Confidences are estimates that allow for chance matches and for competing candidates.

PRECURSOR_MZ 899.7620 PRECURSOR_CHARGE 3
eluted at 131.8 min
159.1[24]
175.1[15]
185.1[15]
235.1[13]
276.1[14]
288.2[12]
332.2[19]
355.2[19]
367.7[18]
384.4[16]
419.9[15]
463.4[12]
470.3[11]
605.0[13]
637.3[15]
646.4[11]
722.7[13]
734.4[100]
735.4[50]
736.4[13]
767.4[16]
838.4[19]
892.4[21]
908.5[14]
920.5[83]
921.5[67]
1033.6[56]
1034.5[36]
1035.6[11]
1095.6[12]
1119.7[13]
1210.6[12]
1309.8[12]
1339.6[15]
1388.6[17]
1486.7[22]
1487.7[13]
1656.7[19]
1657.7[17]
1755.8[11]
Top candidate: TTFFGGN(deam)SISM(ox)IDYLIWPWFER (moderate)
Assignments: 175.1: y1 +R | 637.3: y4 +WFE | 734.4: y5 +P | 367.7: y5^2 | 920.5: y6 +W | 1033.6: y7 +I | 1309.8: y9 +YL | 1388.6: b13 | 185.1: b2-H2O | 332.2: b3-H2O | 908.5: b9-H2O | 767.4: b14-H2O^2 | 159.1: immonium W | 735.4: y5 isotope | 1034.5: y7 isotope

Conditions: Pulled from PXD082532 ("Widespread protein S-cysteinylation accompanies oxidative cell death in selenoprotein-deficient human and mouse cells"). The study's record names Homo sapiens and Mus musculus. Experimental condition: extract: in-gel tryptic digest. Digestion enzyme: trypsin. Instrument: Orbitrap Fusion Lumos (fragmentation by HCD). Low-resolution MS/MS; allow 0.5 m/z on fragment masses.